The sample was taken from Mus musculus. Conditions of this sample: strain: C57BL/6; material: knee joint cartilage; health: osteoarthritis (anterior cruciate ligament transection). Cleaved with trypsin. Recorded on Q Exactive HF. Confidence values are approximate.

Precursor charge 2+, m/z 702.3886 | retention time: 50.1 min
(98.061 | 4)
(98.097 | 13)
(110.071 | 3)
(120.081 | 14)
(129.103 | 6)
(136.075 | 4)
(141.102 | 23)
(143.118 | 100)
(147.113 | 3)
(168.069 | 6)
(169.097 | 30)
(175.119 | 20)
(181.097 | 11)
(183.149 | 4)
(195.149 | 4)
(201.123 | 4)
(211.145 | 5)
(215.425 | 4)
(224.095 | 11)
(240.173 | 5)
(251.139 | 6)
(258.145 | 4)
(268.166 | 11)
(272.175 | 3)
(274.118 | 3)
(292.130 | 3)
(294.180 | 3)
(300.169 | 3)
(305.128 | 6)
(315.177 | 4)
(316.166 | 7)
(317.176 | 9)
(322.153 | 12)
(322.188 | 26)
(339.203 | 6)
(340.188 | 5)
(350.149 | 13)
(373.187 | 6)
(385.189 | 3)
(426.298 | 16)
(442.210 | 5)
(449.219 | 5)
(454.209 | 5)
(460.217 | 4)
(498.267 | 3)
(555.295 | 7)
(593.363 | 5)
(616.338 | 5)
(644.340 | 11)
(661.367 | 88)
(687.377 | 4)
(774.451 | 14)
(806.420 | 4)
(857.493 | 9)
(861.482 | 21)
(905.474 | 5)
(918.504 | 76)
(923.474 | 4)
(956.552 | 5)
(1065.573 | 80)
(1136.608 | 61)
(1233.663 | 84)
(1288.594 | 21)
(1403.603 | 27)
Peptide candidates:
1. (+57.02)-IPAFGSIPIEFR: 85%
Modifications: carbamidomethylation on the N-terminus; Theoretical neutral mass: 1402.7609 Da; Error: +1.3 ppm; Backbone bonds with an ion: 9 of 11; Protein match: Xanthine dehydrogenase/oxidase (Xdh, Q00519); Position in protein: 1232-1243; Taxon: Mus musculus; Precursor neutral mass: 1402.763 Da; Order not shown by the fragments: P8-E10
Annotation: 175.119 -> y1, 322.188 -> y2, 661.367 -> y5, 774.451 -> y6, 861.482 -> y7, 918.504 -> y8, 1065.573 -> y9, 1136.608 -> y10, 1233.663 -> y11, 268.166 -> b2, 339.203 -> b3, 644.340 -> y5-NH3, 143.118 -> a1, 240.173 -> a2, 141.102 -> internal-PA-CO, 169.097 -> internal-PA, 183.149 -> internal-IP-CO, 201.123 -> internal-SI, 211.145 -> internal-IP, 258.145 -> internal-GSI, 274.118 -> internal-FGS-H2O, 292.130 -> internal-FGS, 316.166 -> internal-PAF, 340.188 -> internal-PIE, 373.187 -> internal-PAFG, 460.217 -> internal-PAFGS, 120.081 -> immonium F